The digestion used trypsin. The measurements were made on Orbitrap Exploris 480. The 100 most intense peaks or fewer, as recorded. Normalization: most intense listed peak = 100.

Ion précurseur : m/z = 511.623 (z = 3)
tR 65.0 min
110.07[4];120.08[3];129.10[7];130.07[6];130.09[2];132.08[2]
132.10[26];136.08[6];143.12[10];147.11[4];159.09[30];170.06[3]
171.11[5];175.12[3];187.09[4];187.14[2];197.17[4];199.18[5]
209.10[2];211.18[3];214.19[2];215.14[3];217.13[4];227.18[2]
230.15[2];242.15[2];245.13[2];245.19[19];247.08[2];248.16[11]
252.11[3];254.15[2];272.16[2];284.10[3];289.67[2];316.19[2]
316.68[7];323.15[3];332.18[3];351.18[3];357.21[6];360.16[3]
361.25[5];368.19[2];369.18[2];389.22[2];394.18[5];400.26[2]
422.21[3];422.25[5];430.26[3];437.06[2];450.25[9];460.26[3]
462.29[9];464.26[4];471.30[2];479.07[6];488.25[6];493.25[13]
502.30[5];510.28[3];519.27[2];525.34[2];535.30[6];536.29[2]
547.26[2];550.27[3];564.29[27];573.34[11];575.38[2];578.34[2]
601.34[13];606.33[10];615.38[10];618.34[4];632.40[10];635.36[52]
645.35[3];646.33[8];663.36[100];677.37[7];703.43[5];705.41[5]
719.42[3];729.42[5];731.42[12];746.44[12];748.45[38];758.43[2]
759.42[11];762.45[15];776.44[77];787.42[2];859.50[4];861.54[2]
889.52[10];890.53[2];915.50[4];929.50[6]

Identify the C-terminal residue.
Lysine, written K.

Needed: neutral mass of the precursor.
Evaluating 3 × (m/z − 1.00728) gives 1531.847 Da.

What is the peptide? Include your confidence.
KIDMIWNGLTITK - firm, 99%

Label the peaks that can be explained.
147.11 (y1 +K), 248.16 (y2 +T), 361.25 (y3 +I), 462.29 (y4 +T), 575.38 (y5 +L), 632.40 (y6 +G), 746.44 (y7 +N), 646.33 (y11^2), 357.21 (b3 +KID), 488.25 (b4 +M), 601.34 (b5 +I), 787.42 (b6 +W), 129.10 (y1-18), 130.09 (y1-17), 230.15 (y2-18), 729.42 (y7-17), 915.50 (y8-17), 214.19 (a2), 460.26 (a4), 573.34 (a5), 159.09 (imm(W))